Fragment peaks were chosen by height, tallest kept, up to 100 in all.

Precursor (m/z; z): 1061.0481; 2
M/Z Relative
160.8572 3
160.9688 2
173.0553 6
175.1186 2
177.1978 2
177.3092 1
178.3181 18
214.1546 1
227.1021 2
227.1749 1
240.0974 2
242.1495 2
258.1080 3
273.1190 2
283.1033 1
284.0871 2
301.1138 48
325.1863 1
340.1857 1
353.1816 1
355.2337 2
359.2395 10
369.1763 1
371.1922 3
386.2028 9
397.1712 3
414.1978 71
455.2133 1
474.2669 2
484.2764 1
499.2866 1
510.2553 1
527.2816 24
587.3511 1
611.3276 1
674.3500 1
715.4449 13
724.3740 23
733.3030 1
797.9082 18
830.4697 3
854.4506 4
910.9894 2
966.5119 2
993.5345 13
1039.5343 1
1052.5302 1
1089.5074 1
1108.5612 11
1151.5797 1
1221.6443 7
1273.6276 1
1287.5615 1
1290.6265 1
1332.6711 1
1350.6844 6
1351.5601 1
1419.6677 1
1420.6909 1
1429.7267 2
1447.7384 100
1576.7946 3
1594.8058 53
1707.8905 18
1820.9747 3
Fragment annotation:
* 175.1186 = y1 +R
* 359.2395 = y3 +AL
* 474.2669 = y4 +D
* 587.3511 = y5 +I
* 715.4449 = y6 +K
* 830.4697 = y7 +D
* 993.5345 = y8 +Y
* 1108.5612 = y9 +D
* 1221.6443 = y10 +I
* 611.3276 = y10++
* 1350.6844 = y11 +E
* 1447.7384 = y12 +P
* 724.3740 = y12++
* 1594.8058 = y13 +F
* 797.9082 = y13++
* 1707.8905 = y14 +I
* 854.4506 = y14++
* 1820.9747 = y15 +I
* 910.9894 = y15++
* 173.0553 = b1 +[Carbamyl]-E
* 301.1138 = b2 +Q
* 414.1978 = b3 +I
* 527.2816 = b4 +I
* 674.3500 = b5 +F
* 1332.6711 = y11-H2O
* 1429.7267 = y12-H2O
* 1576.7946 = y13-H2O
* 966.5119 = y16-NH3++
* 283.1033 = b2-H2O
* 284.0871 = b2-NH3
* 397.1712 = b3-NH3
* 510.2553 = b4-NH3
* 273.1190 = a2
* 386.2028 = a3
* 499.2866 = a4
* 1052.5302 = p-NH3++
* 214.1546 = internal QI-CO
* 227.1021 = internal PE
* 227.1749 = internal II
* 242.1495 = internal QI
* 340.1857 = internal PEI
* 355.2337 = internal QII
* 455.2133 = internal PEID
* 733.3030 = internal PEIDYD
Sequence: [Carbamyl]-EQIIFPEIDYDKIDALR
Chance of being right: 0.90
Chemical formula: C96H149N23O31
Calculated monoisotopic mass: 2120.0790 Da
Precursor error: +1.3 ppm
Share of listed intensity explained: 91%
Bond coverage: 15 of 16
Measured neutral mass: 2120.082 Da

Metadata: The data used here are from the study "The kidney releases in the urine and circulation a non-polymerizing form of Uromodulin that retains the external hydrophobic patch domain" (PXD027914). The sample: organism: Homo sapiens; method: Orbitrap Fusion Lumos, trypsin digest, EThcD. Enzymatic digestion was performed using trypsin. The fragmentation method was HCD.